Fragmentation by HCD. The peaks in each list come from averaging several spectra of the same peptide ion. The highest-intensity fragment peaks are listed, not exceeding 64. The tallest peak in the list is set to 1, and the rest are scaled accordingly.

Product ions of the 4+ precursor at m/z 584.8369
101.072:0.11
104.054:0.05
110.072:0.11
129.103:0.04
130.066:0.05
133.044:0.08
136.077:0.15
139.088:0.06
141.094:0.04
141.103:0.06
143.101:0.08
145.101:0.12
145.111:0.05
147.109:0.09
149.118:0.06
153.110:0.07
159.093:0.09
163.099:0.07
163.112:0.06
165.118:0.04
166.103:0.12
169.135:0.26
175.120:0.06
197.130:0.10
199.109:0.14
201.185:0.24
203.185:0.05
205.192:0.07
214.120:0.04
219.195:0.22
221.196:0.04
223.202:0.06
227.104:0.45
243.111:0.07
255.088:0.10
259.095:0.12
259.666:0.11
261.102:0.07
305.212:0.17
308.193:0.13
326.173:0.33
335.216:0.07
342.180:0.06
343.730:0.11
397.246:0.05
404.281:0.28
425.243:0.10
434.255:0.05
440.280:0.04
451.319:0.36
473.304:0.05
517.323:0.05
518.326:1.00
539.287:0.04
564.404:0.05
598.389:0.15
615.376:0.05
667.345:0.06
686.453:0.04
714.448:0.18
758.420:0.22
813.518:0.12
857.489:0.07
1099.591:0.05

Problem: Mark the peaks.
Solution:
  451.319 y1
  598.389 y2
  758.420 y3
  857.489 y4
  1099.591 y6
  404.281 b1
  518.326 b2
  615.376 b3
  714.448 b4
  813.518 b5
  686.453 a4
  326.173 internal VPE
  342.180 internal VNQ
  425.243 internal VVPE
  539.287 internal PEVVN
  667.345 internal PEVVNQ
  101.072 immonium Q
  133.044 immonium C(cam)
  305.212 tag ion

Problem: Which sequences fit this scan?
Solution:
1) [iTRAQ8plex]-VNPVVPEVVNQVC[Carbamidomethyl]FK[iTRAQ8plex] - firm, 99%

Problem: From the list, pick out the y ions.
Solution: y1, y2, y3, y4 and y6.